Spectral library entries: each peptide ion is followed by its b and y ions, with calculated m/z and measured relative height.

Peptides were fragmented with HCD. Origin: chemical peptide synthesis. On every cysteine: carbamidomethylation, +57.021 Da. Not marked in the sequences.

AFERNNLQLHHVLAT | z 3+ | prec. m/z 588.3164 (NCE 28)
Mz = 120.066 I = 56 id = y1
Mz = 191.103 I = 38 id = y2
Mz = 219.113 I = 5 id = b2
Mz = 304.187 I = 2 id = y3
Mz = 366.675 I = 7 id = b6^2
Mz = 423.217 I = 7 id = b7^2
Mz = 504.257 I = 1 id = b4
Mz = 540.314 I = 3 id = y5
Mz = 543.788 I = 2 id = b9^2
Mz = 612.318 I = 17 id = b10^2
Mz = 677.373 I = 5 id = y6
Mz = 680.847 I = 100 id = b11^2
Mz = 708.397 I = 2 id = y12^2
Mz = 730.381 I = 98 id = b12^2
Mz = 732.342 I = 13 id = b6
Mz = 772.918 I = 10 id = y13^2
Mz = 786.923 I = 66 id = b13^2
Mz = 790.457 I = 4 id = y7
Mz = 822.442 I = 33 id = b14^2
Mz = 845.426 I = 5 id = b7
Mz = 846.452 I = 3 id = y14^2
Mz = 918.516 I = 3 id = y8
Mz = 973.485 I = 4 id = b8
Mz = 1086.569 I = 4 id = b9
Mz = 1223.628 I = 6 id = b10

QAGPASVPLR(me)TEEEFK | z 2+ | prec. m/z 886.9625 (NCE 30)
Mz = 147.113 I = 8 id = y1
Mz = 257.124 I = 5 id = b3
Mz = 294.181 I = 31 id = y2
Mz = 552.266 I = 6 id = y4
Mz = 740.376 I = 6 id = b14^2
Mz = 758.904 I = 30 id = y13^2
Mz = 787.415 I = 77 id = y14^2
Mz = 813.910 I = 9 id = b15^2
Mz = 822.933 I = 22 id = y15^2
Mz = 1162.610 I = 100 id = y9
Mz = 1261.679 I = 24 id = y10
Mz = 1348.711 I = 24 id = y11
Mz = 1479.744 I = 10 id = b14
Mz = 1516.801 I = 8 id = y13
Mz = 1573.822 I = 7 id = y14

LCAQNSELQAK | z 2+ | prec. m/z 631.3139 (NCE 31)
Mz = 147.113 I = 8 id = y1
Mz = 218.150 I = 17 id = y2
Mz = 274.122 I = 50 id = b2
Mz = 345.159 I = 12 id = b3
Mz = 346.208 I = 13 id = y3
Mz = 459.238 I = 2 id = y8^2
Mz = 459.293 I = 14 id = y4
Mz = 473.218 I = 3 id = b4
Mz = 494.757 I = 2 id = y9^2
Mz = 574.772 I = 19 id = y10^2
Mz = 587.261 I = 2 id = b5
Mz = 588.335 I = 8 id = y5
Mz = 675.367 I = 22 id = y6
Mz = 789.410 I = 41 id = y7
Mz = 803.335 I = 2 id = b7
Mz = 916.419 I = 2 id = b8
Mz = 917.469 I = 32 id = y8
Mz = 988.506 I = 100 id = y9
Mz = 1044.478 I = 1 id = b9
Mz = 1148.536 I = 9 id = y10

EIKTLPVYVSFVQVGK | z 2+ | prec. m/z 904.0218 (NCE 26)
Mz = 147.113 I = 1 id = y1
Mz = 204.134 I = 7 id = y2
Mz = 303.203 I = 6 id = y3
Mz = 371.229 I = 9 id = b3
Mz = 431.261 I = 6 id = y4
Mz = 472.277 I = 15 id = b4
Mz = 530.330 I = 3 id = y5
Mz = 585.361 I = 34 id = b5
Mz = 677.398 I = 3 id = y6
Mz = 764.430 I = 10 id = y7
Mz = 782.958 I = 24 id = y14^2
Mz = 839.501 I = 6 id = y15^2
Mz = 863.499 I = 7 id = y8
Mz = 1026.562 I = 9 id = y9
Mz = 1043.614 I = 1 id = b9
Mz = 1125.630 I = 2 id = y10
Mz = 1222.683 I = 100 id = y11
Mz = 1335.767 I = 11 id = y12
Mz = 1436.815 I = 13 id = y13

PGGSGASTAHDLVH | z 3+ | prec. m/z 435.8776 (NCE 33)
Mz = 155.081 I = 11 id = b2
Mz = 156.077 I = 100 id = y1
Mz = 212.103 I = 4 id = b3
Mz = 255.145 I = 8 id = y2
Mz = 299.135 I = 6 id = b4
Mz = 310.661 I = 11 id = y5^2
Mz = 346.180 I = 3 id = y6^2
Mz = 356.156 I = 3 id = b5
Mz = 368.229 I = 5 id = y3
Mz = 396.704 I = 3 id = y7^2
Mz = 412.188 I = 3 id = b10^2
Mz = 427.194 I = 5 id = b6
Mz = 440.220 I = 6 id = y8^2
Mz = 469.702 I = 21 id = b11^2
Mz = 475.738 I = 2 id = y9^2
Mz = 483.256 I = 8 id = y4
Mz = 504.249 I = 4 id = y10^2
Mz = 514.226 I = 3 id = b7
Mz = 526.244 I = 3 id = b12^2
Mz = 547.765 I = 3 id = y11^2
Mz = 576.276 I = 2 id = y12^2
Mz = 604.786 I = 4 id = y13^2
Mz = 620.315 I = 10 id = y5
Mz = 691.352 I = 6 id = y6
Mz = 792.400 I = 5 id = y7
Mz = 879.432 I = 7 id = y8
Mz = 950.469 I = 2 id = y9
Mz = 1007.490 I = 2 id = y10

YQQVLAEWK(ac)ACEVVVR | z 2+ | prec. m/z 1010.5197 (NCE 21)
Mz = 175.119 I = 12 id = y1
Mz = 274.187 I = 24 id = y2
Mz = 292.129 I = 10 id = b2
Mz = 373.256 I = 23 id = y3
Mz = 420.188 I = 29 id = b3
Mz = 519.256 I = 38 id = b4
Mz = 632.340 I = 44 id = b5
Mz = 703.377 I = 31 id = b6
Mz = 761.397 I = 31 id = y6
Mz = 832.435 I = 79 id = y7
Mz = 864.959 I = 30 id = y14^2
Mz = 928.988 I = 8 id = y15^2
Mz = 1002.540 I = 51 id = y8
Mz = 1018.499 I = 23 id = b8
Mz = 1188.619 I = 100 id = y9
Mz = 1259.642 I = 10 id = b10
Mz = 1317.662 I = 53 id = y10
Mz = 1388.699 I = 72 id = y11
Mz = 1501.783 I = 48 id = y12
Mz = 1600.852 I = 9 id = y13
Mz = 1647.784 I = 9 id = b13

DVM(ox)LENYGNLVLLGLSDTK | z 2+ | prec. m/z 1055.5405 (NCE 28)
Mz = 147.113 I = 3 id = y1
Mz = 215.103 I = 5 id = b2
Mz = 248.160 I = 17 id = y2
Mz = 362.138 I = 91 id = b3
Mz = 363.187 I = 10 id = y3
Mz = 450.219 I = 42 id = y4
Mz = 475.222 I = 29 id = b4
Mz = 563.304 I = 12 id = y5
Mz = 604.265 I = 22 id = b5
Mz = 620.325 I = 100 id = y6
Mz = 718.308 I = 6 id = b6
Mz = 733.409 I = 50 id = y7
Mz = 846.493 I = 81 id = y8
Mz = 881.371 I = 31 id = b7
Mz = 945.562 I = 30 id = y9
Mz = 948.493 I = 5 id = y17^2
Mz = 1058.646 I = 10 id = y10
Mz = 1165.519 I = 22 id = b10
Mz = 1172.688 I = 5 id = y11
Mz = 1229.710 I = 83 id = y12
Mz = 1264.588 I = 7 id = b11
Mz = 1392.773 I = 24 id = y13
Mz = 1506.816 I = 34 id = y14
Mz = 1635.859 I = 6 id = y15

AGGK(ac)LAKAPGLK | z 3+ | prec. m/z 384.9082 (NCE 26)
Mz = 129.066 I = 9 id = b2
Mz = 147.113 I = 12 id = y1
Mz = 207.639 I = 3 id = y4^2
Mz = 260.197 I = 3 id = y2
Mz = 307.205 I = 1 id = y6^2
Mz = 317.218 I = 3 id = y3
Mz = 342.724 I = 1 id = y7^2
Mz = 356.193 I = 3 id = b4
Mz = 399.266 I = 3 id = y8^2
Mz = 414.271 I = 23 id = y4
Mz = 469.277 I = 6 id = b5
Mz = 484.319 I = 8 id = y9^2
Mz = 485.308 I = 11 id = y5
Mz = 512.829 I = 30 id = y10^2
Mz = 540.314 I = 2 id = b6
Mz = 541.340 I = 100 id = y11^2
Mz = 613.403 I = 7 id = y6
Mz = 668.409 I = 7 id = b7
Mz = 684.440 I = 17 id = y7
Mz = 739.446 I = 1 id = b8
Mz = 797.524 I = 14 id = y8
Mz = 893.520 I = 1 id = b10